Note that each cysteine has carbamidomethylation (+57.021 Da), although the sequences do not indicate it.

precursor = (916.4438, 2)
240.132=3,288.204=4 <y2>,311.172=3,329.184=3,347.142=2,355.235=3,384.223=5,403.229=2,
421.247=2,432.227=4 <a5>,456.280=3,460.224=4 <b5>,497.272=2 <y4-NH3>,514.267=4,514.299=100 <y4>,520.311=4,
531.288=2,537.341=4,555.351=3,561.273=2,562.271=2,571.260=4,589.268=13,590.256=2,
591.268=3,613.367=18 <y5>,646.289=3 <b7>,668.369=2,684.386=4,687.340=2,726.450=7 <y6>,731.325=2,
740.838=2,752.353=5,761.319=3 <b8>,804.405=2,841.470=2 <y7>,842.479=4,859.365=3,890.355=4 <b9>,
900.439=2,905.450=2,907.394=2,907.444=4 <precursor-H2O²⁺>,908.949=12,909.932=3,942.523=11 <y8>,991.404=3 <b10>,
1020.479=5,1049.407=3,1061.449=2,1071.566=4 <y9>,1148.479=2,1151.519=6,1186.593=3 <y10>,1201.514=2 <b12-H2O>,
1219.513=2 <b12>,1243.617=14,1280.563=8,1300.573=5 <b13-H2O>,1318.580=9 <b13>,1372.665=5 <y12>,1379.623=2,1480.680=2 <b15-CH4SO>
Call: GLAAM(+15.99)DADETDLVPEIR 0.99
Mods: oxidation on M5
Theoretical neutral mass: 1830.8669 Da
Precursor mass error: +3.3 ppm
Backbone bonds with an ion: 9 of 16
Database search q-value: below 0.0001
Stretches of unproven order: G1-M5, D6-A7, P14-E15, I16-R17

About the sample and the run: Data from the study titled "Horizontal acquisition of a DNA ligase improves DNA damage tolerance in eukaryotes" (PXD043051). The sample under study is from Adineta vaga. Conditions of this sample: material: whole animal soluble protein extract. Peptides were produced with trypsin as the protease. Instrument of acquisition: timsTOF Pro.